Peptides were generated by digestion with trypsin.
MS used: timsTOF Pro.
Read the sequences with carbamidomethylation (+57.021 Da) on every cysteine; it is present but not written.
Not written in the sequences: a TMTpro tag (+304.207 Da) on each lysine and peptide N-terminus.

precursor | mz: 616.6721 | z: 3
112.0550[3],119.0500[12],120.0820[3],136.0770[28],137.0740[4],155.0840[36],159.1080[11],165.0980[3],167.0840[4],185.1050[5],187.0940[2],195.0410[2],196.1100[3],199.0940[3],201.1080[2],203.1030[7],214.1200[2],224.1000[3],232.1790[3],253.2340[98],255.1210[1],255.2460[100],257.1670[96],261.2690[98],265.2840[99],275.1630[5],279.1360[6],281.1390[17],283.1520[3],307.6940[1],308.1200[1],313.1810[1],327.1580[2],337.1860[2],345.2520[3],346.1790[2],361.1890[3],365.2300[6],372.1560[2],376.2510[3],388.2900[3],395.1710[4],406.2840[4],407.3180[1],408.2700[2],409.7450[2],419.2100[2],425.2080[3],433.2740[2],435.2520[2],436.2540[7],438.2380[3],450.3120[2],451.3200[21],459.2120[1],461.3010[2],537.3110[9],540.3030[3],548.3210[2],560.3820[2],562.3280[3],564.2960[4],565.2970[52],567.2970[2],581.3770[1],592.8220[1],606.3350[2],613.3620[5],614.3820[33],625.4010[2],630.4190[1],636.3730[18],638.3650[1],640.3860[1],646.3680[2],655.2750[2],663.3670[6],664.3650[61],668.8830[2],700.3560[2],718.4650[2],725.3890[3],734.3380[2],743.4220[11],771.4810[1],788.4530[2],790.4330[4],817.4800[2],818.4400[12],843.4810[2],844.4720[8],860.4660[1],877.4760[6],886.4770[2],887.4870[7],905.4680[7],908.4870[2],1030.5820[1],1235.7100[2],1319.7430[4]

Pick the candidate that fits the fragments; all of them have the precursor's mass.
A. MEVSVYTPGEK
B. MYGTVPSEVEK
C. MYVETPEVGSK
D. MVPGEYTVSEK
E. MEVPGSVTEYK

Answer E: MEVPGSVTEYK. Matched b and y ions per candidate: 5 for A, 2 for B, 2 for C, 4 for D and 12 for E.

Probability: 99%
Fragment matches: 136.0770: imm Y, 307.6940: y2 2+, 436.2540: b1, 451.3200: y1, 565.2970: b2, 592.8220: y8 2+, 614.3820: y2, 636.3730: a3, 664.3650: b3, 743.4220: y3, 818.4400: b5, 844.4720: y4, 877.4760: a6, 905.4680: b6, 1030.5820: y6